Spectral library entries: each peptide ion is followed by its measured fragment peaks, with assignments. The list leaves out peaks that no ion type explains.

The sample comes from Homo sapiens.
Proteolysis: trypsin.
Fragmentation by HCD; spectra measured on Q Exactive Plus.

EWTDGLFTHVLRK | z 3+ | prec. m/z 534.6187
> mz = 120.08; abundance = 0.444; label = imm F
> mz = 129.10; abundance = 0.292; label = y1-H2O+
> mz = 147.11; abundance = 0.146; label = y1+
> mz = 159.09; abundance = 0.141; label = imm W
> mz = 217.08; abundance = 0.218; label = TD internal
> mz = 274.10; abundance = 0.128; label = TDG internal
> mz = 286.14; abundance = 0.142; label = DGL internal
> mz = 288.14; abundance = 0.216; label = a2+
> mz = 298.12; abundance = 0.332; label = b2-H2O+
> mz = 416.30; abundance = 0.296; label = y3+
> mz = 450.77; abundance = 0.326; label = y7++
> mz = 515.37; abundance = 0.186; label = y4+
> mz = 593.34; abundance = 0.740; label = y10++
> mz = 634.85; abundance = 0.244; label = y11-H2O++
> mz = 643.87; abundance = 1.000; label = y11++
> mz = 652.43; abundance = 0.340; label = y5+
> mz = 753.48; abundance = 0.496; label = y6+
> mz = 900.54; abundance = 0.367; label = y7+
Est. probability: 0.99

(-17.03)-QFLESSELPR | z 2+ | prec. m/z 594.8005
> mz = 272.17; abundance = 0.352; label = y2+
> mz = 372.19; abundance = 0.302; label = b3+
> mz = 385.26; abundance = 0.250; label = y3+
> mz = 514.29; abundance = 0.224; label = y4+
> mz = 601.33; abundance = 0.321; label = y5+
> mz = 688.36; abundance = 1.000; label = y6+
> mz = 799.40; abundance = 0.335; label = y7-H2O+
> mz = 817.41; abundance = 0.554; label = y7+
Est. probability: 0.99

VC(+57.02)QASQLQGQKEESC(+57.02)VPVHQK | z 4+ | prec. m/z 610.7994
> mz = 110.07; abundance = 0.091; label = imm H
> mz = 129.10; abundance = 0.203; label = y1-H2O+
> mz = 133.04; abundance = 0.104; label = imm C(cam)
> mz = 147.11; abundance = 0.113; label = y1+
> mz = 232.11; abundance = 0.116; label = a2+
> mz = 260.11; abundance = 0.238; label = b2+
> mz = 304.68; abundance = 0.244; label = y5++
> mz = 388.17; abundance = 0.083; label = b3+
> mz = 412.23; abundance = 0.274; label = y3+
> mz = 608.35; abundance = 1.000; label = y5+
> mz = 674.29; abundance = 0.160; label = b6+
> mz = 707.43; abundance = 0.111; label = y6+
> mz = 763.37; abundance = 0.277; label = y13++
> mz = 818.89; abundance = 0.229; label = y14-NH3++
> mz = 827.41; abundance = 0.120; label = y14++
> mz = 883.94; abundance = 0.195; label = y15++
> mz = 991.50; abundance = 0.114; label = y17++
> mz = 1083.54; abundance = 0.090; label = y9+
Est. probability: 0.99